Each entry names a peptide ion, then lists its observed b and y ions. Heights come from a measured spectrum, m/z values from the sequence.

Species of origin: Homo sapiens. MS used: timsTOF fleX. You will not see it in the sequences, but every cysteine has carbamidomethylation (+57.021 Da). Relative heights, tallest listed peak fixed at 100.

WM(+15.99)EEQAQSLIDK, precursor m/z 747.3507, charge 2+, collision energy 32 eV
'262.1397': 54 [y2]
'375.2238': 10 [y3]
'463.1646': 100 [b3]
'575.3399': 21 [y5]
'592.2072': 49 [b4]
'703.3985': 41 [y6]
'774.4356': 42 [y7]
'902.4942': 9 [y8]
'919.3615': 36 [b7]
'1031.5367': 30 [y9]
'1160.5793': 9 [y10]
'1347.5885': 12 [b11]

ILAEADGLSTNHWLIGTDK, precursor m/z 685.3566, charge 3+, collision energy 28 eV
'298.2125': 30 [b3]
'420.2089': 18 [y4]
'427.2551': 56 [b4]
'533.2930': 40 [y5]
'592.8066': 60 [y10^2+]
'611.8068': 19 [b12^2+]
'613.3192': 26 [b6]
'636.3226': 63 [y11^2+]
'646.3770': 39 [y6]
'670.3406': 45 [b7]
'704.8464': 53 [b13^2+]
'721.3754': 50 [y13^2+]
'778.8888': 38 [y14^2+]
'814.4073': 100 [y15^2+]
'878.9286': 62 [y16^2+]
'896.9650': 27 [b17^2+]
'914.4472': 43 [y17^2+]
'969.5153': 31 [y8]
'970.9893': 51 [y18^2+]
'971.5044': 45 [b10]
'1083.5582': 18 [y9]

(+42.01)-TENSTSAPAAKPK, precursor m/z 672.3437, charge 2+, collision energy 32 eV
'372.2605': 100 [y3]
'474.1831': 12 [b4]
'575.2308': 73 [b5]
'611.3875': 92 [y6]
'682.4246': 95 [y7]
'733.2999': 88 [b7]
'769.4567': 39 [y8]
'870.5043': 100 [y9]
'957.5364': 31 [y10]
'1071.5793': 60 [y11]

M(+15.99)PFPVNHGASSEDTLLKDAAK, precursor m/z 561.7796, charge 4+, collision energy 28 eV
'266.6581': 100 [y5^2+]
'379.7422': 85 [y7^2+]
'404.2140': 35 [y4]
'448.7078': 98 [b8^2+]
'487.7795': 49 [y9^2+]
'532.3090': 26 [y5]
'552.3008': 54 [y10^2+]
'588.2850': 10 [b5]
'595.8168': 72 [y11^2+]
'639.3328': 45 [y12^2+]
'645.3930': 73 [y6]
'743.8170': 13 [b14^2+]
'839.3869': 65 [b7]
'859.5247': 51 [y8]
'926.9736': 81 [y18^2+]
'974.5517': 55 [y9]
'1000.5078': 52 [y19^2+]

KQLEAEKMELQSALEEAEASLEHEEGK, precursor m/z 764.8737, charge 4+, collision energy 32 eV
'500.2407': 29 [y9^2+]
'599.2784': 10 [y5]
'600.2806': 43 [y11^2+]
'664.8476': 100 [b11^2+]
'699.3672': 53 [b6]
'728.3210': 13 [y6]
'729.3232': 73 [y13^2+]
'827.4622': 47 [b7]
'841.4050': 12 [y7]
'864.9455': 35 [b15^2+]
'928.4371': 53 [y8]
'929.4668': 64 [b16^2+]
'999.4742': 22 [y9]
'1065.0251': 82 [b19^2+]
'1128.5167': 16 [y10]

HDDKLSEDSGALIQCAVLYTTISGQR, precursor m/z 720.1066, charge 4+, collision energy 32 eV
'447.2310': 54 [y4]
'560.3151': 34 [y5]
'578.2493': 42 [b11^2+]
'634.7913': 100 [b12^2+]
'661.3628': 22 [y6]
'691.3333': 67 [b13^2+]
'755.3626': 47 [b14^2+]
'762.4105': 45 [y7]
'805.4219': 40 [y14^2+]
'920.4307': 24 [b17^2+]
'925.4738': 25 [y8]
'940.4007': 41 [b8]
'1038.5579': 47 [y9]
'1058.5044': 40 [b19^2+]
'1137.6262': 57 [y10]
'1155.4912': 43 [b11]
'1208.6633': 8 [y11]

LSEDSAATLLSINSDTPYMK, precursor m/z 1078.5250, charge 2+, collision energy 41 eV
'532.2249': 59 [b5]
'538.2694': 61 [y4]
'603.2620': 83 [b6]
'639.3171': 32 [y5]
'674.2991': 57 [b7]
'775.3469': 52 [b8]
'841.3760': 100 [y7]
'888.4309': 46 [b9]
'955.4189': 13 [y8]
'1001.5150': 85 [b10]
'1068.5031': 70 [y9]
'1088.5470': 14 [b11]
'1155.5350': 54 [y10]
'1381.7031': 38 [y12]

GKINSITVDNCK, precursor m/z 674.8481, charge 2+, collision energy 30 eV
'299.2078': 100 [b3]
'307.1435': 40 [y2]
'421.1864': 53 [y3]
'536.2133': 20 [y4]
'613.3668': 43 [b6]
'635.2817': 27 [y5]
'714.4145': 31 [b7]
'736.3294': 22 [y6]
'813.4828': 42 [b8]
'849.4135': 58 [y7]
'928.5098': 8 [b9]
'936.4455': 8 [y8]
'1050.4884': 16 [y9]

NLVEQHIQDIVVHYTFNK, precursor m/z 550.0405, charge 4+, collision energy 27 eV
'405.2007': 73 [y6^2+]
'454.7349': 88 [y7^2+]
'504.2691': 88 [y8^2+]
'509.2718': 62 [y4]
'618.3246': 86 [y10^2+]
'645.3461': 98 [b11^2+]
'672.3351': 91 [y5]
'682.3539': 70 [y11^2+]
'721.3628': 52 [b6]
'738.8959': 73 [y12^2+]
'807.4254': 84 [y13^2+]
'809.3940': 100 [y6]
'834.4468': 41 [b7]
'908.4625': 56 [y7]
'935.9760': 62 [y15^2+]
'1007.5309': 43 [y8]

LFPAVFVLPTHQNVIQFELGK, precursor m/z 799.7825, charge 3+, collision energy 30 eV
'429.2496': 47 [b4]
'528.3181': 40 [b5]
'593.3293': 38 [y5]
'656.8541': 41 [y11^2+]
'675.3865': 46 [b6]
'755.9042': 83 [y13^2+]
'774.4549': 8 [b7]
'812.4463': 52 [y14^2+]
'834.4720': 38 [y7]
'861.9805': 63 [y15^2+]
'887.5389': 49 [b8]
'935.5147': 42 [y16^2+]
'985.0489': 100 [y17^2+]
'1020.5675': 17 [y18^2+]
'1069.0939': 71 [y19^2+]

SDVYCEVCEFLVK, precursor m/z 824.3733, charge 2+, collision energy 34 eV
'246.1812': 37 [y2]
'302.1347': 78 [b3]
'359.2653': 12 [y3]
'465.1980': 26 [b4]
'506.3337': 30 [y4]
'625.2286': 40 [b5]
'635.3763': 25 [y5]
'754.2712': 47 [b6]
'795.4069': 100 [y6]
'853.3397': 41 [b7]
'894.4753': 57 [y7]
'1013.3703': 22 [b8]
'1023.5179': 72 [y8]
'1142.4128': 19 [b9]
'1183.5486': 58 [y9]
'1289.4813': 7 [b10]
'1346.6119': 16 [y10]
'1402.5653': 7 [b11]
'1445.6803': 8 [y11]
'1501.6338': 13 [b12]

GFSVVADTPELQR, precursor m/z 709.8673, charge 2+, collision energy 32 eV
'292.1292': 36 [b3]
'303.1775': 42 [y2]
'391.1976': 55 [b4]
'490.2660': 32 [b5]
'561.3031': 48 [b6]
'642.3569': 100 [y5]
'676.3301': 33 [b7]
'743.4046': 48 [y6]
'777.3777': 35 [b8]
'858.4316': 72 [y7]
'929.4687': 65 [y8]
'1003.4731': 40 [b10]
'1028.5371': 81 [y9]
'1127.6055': 39 [y10]
'1214.6376': 47 [y11]
'1244.6157': 53 [b12]

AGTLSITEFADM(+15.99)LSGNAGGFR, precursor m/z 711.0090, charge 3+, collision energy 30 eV
'430.2296': 18 [b5]
'436.2303': 67 [y4]
'513.2453': 56 [y10^2+]
'543.3137': 34 [b6]
'570.7587': 9 [y11^2+]
'606.2773': 100 [y12^2+]
'621.3104': 22 [y6]
'644.3614': 57 [b7]
'678.3318': 60 [y7]
'679.8115': 58 [y13^2+]
'765.3638': 75 [y8]
'794.8566': 16 [y15^2+]
'878.4479': 40 [y9]
'920.4724': 8 [b9]
'1025.4833': 25 [y10]
'1106.5364': 35 [b11]
'1140.5103': 43 [y11]
'1253.5718': 25 [b12]